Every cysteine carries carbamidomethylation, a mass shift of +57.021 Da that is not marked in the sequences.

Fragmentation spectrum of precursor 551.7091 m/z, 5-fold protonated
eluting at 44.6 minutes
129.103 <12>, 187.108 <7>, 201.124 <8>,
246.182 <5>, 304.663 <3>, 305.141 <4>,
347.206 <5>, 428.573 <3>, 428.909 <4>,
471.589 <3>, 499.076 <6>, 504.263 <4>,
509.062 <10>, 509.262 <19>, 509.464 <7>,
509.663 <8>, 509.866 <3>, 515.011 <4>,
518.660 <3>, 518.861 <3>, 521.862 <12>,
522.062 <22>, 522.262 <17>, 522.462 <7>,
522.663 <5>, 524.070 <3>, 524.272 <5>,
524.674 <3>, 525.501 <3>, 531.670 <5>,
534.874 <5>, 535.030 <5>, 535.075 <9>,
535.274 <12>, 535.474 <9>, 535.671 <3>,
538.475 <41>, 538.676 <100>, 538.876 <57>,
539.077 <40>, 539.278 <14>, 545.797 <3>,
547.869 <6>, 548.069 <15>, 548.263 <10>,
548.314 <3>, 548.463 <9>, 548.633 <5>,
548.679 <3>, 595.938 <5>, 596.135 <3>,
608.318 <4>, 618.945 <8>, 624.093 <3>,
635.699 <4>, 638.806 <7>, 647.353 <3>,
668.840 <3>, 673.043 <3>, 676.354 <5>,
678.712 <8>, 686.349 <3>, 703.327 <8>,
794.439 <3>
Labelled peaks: 246.18 y2, 504.26 y4, 676.35 y6, 635.70 y17^3, 678.71 y18^3, 608.32 b5, 304.66 b5^2, 129.10 y1-H2O, 201.12 a2
Peptide candidates:
1) DLKHNIESNVKRSKTKSLTAEEVK: 0.90
Modifications: none | Matched intensity: 8% | Bond coverage: 6 of 23 | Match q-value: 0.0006 | Neutral mass: 2753.509 Da | Stretches of unproven order: D1-N5, S8-L18, T19-A20, V23-K24

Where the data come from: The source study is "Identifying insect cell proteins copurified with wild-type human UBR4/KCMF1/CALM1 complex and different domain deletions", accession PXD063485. Sample source (organism): Trichoplusia ni. Sample conditions: strain: High Five cells; material: purified recombinant human UBR4/KCMF1/CALM1 complex with copurified insect proteins; extract: HisTrap affinity and size-exclusion purification. The peptides result from digestion with Asp-N. Which instrument and fragmentation? Orbitrap Exploris 480 and HCD.